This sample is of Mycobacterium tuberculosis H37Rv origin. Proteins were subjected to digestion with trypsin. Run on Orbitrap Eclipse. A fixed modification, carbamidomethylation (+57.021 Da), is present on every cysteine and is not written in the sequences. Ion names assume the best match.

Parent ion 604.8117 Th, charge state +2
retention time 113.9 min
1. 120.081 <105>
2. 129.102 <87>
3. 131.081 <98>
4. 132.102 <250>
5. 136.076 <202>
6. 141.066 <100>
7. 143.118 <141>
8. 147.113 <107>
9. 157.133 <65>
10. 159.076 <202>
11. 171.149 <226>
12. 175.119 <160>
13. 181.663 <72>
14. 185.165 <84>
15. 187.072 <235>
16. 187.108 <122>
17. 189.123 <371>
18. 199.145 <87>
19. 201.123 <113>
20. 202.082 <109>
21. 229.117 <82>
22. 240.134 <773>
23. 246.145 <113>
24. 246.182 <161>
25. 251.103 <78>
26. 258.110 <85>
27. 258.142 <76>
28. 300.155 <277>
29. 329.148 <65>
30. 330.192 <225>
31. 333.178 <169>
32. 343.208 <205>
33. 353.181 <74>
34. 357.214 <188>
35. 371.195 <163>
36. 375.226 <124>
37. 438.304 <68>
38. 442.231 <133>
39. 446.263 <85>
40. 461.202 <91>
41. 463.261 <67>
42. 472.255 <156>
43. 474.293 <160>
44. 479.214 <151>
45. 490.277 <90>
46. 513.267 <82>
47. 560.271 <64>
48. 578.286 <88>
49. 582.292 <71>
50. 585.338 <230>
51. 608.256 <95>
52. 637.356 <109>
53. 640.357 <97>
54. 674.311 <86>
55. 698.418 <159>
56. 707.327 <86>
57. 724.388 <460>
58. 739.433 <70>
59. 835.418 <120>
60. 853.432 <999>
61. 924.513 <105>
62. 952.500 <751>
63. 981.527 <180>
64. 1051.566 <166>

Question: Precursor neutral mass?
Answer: By the relation M = (m/z − 1.00728) × 2, M is 1207.609 Da.

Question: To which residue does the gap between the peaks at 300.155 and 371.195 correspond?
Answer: The gap is 71.040, which matches alanine (A), residue mass 71.037.

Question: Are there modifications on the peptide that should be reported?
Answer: No, nothing to report.

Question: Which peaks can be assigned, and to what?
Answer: {"y1": 132.102, "Y immonium": 136.076, "a2": 159.076, "b2": 187.072, "y2": 189.123, "internal-SGG": 202.082, "y3": 246.145, "b3": 300.155, "y4": 333.178, "b4-H2O": 353.181, "b4": 371.195, "b5": 442.231, "y5": 446.263, "b6": 513.267, "b7-H2O": 582.292}

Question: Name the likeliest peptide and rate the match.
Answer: DALAAASYLSGGL
Confidence: near certain, 99%
Another precursor seems to contribute: NNGPELLEPAR [z=2] - y1 175.119, y3 343.208, y4 472.255, y5 585.338, y6 698.418, y8 924.513